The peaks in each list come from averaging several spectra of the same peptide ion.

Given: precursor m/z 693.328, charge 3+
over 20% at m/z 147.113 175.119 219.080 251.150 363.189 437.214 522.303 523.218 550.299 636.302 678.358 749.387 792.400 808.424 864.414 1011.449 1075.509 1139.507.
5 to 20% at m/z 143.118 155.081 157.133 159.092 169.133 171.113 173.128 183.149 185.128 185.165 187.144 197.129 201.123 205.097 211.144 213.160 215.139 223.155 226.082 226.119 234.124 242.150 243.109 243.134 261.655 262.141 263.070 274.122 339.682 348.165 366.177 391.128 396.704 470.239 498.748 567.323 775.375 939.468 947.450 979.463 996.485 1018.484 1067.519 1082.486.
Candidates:
1) HLDAIQNFGAM(ox)DILC(cam)TDK [99%]
PTMs: oxidation on M11 and carbamidomethylation on C15
Elemental formula: C88H140N24O30S2
Monoisotopic mass: 2076.9609 Da
Bond coverage: 16 of 17
From protein: Magnesium-transporting ATPase, P-type 1 (mgtA, P0ABB8)
Position in protein: 357-374
Protein's organism: Escherichia coli
Peak assignments: b5 550.299, b4 437.214, b7 792.400, y5 636.302, y4 523.218, b6 678.358, y7 864.414, b2 251.150, y10 1139.507, y3 363.189, y10-64 1075.509, int. AM(ox) 219.080, y6 749.387, y1 147.113, a5 522.303, y8 1011.449, y8-64 947.450, a2 223.155, y2 262.141, b3 366.177, b7^2+ 396.704, b8 939.468, b8^2+ 470.239, int. M(ox)D 263.070, y9-64 1018.484, b9 996.485, b6^2+ 339.682, int. QN 243.109, b3-18 348.165, y9 1082.486, b7-17 775.375, b10 1067.519, b9-17 979.463, int. GAM(ox)D 391.128, int. IQ 242.150, b9^2+ 498.748, int. AI 185.128, int. LC(cam) 274.122, int. AI-28 157.133, int. FG 205.097

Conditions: The sample was obtained from Escherichia coli. The experiment used HCD for fragmentation.